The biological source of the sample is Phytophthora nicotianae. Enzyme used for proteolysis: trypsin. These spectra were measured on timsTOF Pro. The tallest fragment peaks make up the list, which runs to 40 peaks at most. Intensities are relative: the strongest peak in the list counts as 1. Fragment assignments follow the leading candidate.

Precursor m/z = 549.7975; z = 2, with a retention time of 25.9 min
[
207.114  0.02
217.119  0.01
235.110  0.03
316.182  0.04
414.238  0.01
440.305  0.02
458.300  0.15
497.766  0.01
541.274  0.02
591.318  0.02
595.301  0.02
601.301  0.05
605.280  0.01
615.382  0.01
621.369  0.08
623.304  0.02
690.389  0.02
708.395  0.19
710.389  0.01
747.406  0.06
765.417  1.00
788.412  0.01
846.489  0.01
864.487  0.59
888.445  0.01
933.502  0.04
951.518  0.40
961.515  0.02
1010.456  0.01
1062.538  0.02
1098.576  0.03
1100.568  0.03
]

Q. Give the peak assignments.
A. 207.114 -> a2, 235.110 -> b2, 458.300 -> y4, 621.369 -> y5, 690.389 -> y6-H2O, 708.395 -> y6, 747.406 -> y7-H2O, 765.417 -> y7, 864.487 -> y8, 933.502 -> y9-H2O, 951.518 -> y9

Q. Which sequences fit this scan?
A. FSVGSYPTLK
ID confidence: confident, 99%

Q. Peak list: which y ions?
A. y4, y5, y6, y7, y8 and y9.

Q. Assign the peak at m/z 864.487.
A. m/z 864.487 corresponds to y8, i.e. the last 8 residues (VGSYPTLK), charge 1+.

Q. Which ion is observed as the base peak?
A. m/z 765.417 is identified as y7, representing the last 7 residues (GSYPTLK), charge 1+.